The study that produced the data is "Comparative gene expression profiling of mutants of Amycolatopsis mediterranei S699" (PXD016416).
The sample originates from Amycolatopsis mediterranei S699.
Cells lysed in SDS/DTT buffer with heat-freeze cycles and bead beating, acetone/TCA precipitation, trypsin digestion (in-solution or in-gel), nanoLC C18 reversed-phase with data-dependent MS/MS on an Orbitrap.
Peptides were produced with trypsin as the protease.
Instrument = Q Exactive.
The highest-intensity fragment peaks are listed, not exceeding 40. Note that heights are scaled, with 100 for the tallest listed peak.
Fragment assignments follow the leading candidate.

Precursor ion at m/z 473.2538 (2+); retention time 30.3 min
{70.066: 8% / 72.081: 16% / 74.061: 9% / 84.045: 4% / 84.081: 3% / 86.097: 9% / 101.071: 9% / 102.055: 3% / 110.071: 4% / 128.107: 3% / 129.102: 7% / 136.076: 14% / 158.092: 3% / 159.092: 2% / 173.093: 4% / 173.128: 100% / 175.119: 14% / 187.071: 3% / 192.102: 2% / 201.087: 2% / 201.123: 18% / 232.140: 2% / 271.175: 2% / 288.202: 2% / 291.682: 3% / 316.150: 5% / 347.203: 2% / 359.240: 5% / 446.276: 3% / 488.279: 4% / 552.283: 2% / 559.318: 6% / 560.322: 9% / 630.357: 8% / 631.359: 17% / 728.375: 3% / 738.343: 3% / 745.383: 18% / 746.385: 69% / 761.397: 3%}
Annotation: 175.119: y1 +R, 288.202: y2 +L, 359.240: y3 +A, 488.279: y4 +E, 559.318: y5 +A, 630.357: y6 +A, 745.383: y7 +D, 201.123: b2 +TV, 316.150: b3 +D, 158.092: y1-17, 271.175: y2-17, 74.061: a1, 173.128: a2, 173.093: internal-AE-28, 187.071: internal-DA, 201.087: internal-AE, 72.081: imm(V), 84.045: imm(E-18), 86.097: imm(L/I), 102.055: imm(E)
Possible identities:
1) TVDAAEALR - high
Elemental formula: C39H68N12O15; Calculated mass: 944.4927 Da; Explained intensity: 58%; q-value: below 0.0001; Observed mass: 944.493 Da